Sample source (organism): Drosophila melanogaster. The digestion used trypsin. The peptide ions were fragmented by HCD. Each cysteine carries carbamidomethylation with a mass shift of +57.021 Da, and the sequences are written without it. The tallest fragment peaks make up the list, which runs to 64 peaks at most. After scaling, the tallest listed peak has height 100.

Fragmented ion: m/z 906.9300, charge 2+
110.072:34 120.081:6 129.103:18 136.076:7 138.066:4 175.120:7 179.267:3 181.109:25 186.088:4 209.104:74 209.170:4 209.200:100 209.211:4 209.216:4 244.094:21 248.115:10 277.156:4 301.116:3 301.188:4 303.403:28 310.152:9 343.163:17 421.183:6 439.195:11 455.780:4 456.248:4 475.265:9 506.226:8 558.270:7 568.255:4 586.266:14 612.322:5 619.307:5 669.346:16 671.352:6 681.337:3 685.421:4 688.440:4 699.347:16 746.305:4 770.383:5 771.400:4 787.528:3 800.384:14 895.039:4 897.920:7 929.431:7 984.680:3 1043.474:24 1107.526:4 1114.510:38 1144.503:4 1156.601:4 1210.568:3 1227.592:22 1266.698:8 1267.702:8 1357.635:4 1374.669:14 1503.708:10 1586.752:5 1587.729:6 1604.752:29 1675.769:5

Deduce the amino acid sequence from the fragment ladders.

Since the precursor at m/z 906.9300 has charge 2+, its neutral mass is 1811.845 Da.

For the y series, read from the C-terminus and start from water plus a proton (19.018):
y1 175.120: +156.102 = R
y 475.265: +300.145 = an open gap
y 612.322: +137.057 = H
y 669.346: +57.024 = G
y 800.384: +131.038 = M
y 929.431: +129.047 = E
y 1043.474: +114.043 = N
y 1114.510: +71.036 = A
y 1227.592: +113.082 = L/I
y 1374.669: +147.077 = F
y 1503.708: +129.039 = E
y 1604.752: +101.044 = T
MH+ exceeds the last y ion by 208.10, corresponding to possibly A + H

We read the b series from the N-terminus, starting from a proton (1.007):
b2 209.104: +208.097 = possibly A + H
b3 310.152: +101.048 = T
b4 439.195: +129.043 = E
b5 586.266: +147.071 = F
b6 699.347: +113.081 = L/I
b7 770.383: +71.036 = A
b 1144.503: +374.120 = an open gap

So far the sequence reads [208.097 Da]TEFLANEMGH[300.145 Da]R, with masses in place of the unread parts. Read L as L or I.

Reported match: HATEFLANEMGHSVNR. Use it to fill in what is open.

208.097 Da is HA, whose residues add up to 208.096.
300.145 Da is SVN, whose residues add up to 300.143.
Calculated mass 1811.837 Da; observed 1811.845 Da.

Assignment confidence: almost certain, 99%
Explained peaks: imm(H) (110.072) | imm(F) (120.081) | y1 (175.120) | a2 (181.109) | int AN (186.088) | b2 (209.104) | int NE (244.094) | b3 (310.152) | b4-H2O (421.183) | b4 (439.195) | y4 (475.265) | a5 (558.270) | b5-H2O (568.255) | b5 (586.266) | y5 (612.322) | y6 (669.346) | a6 (671.352) | b6-H2O (681.337) | b6 (699.347) | b7 (770.383) | y7 (800.384) | prec-H2O^2+ (897.920) | y8 (929.431) | y9 (1043.474) | y10 (1114.510) | b10 (1144.503) | y11-NH3 (1210.568) | y11 (1227.592) | y12-NH3 (1357.635) | y12 (1374.669) | y13 (1503.708) | y14-H2O (1586.752) | y14-NH3 (1587.729) | y14 (1604.752)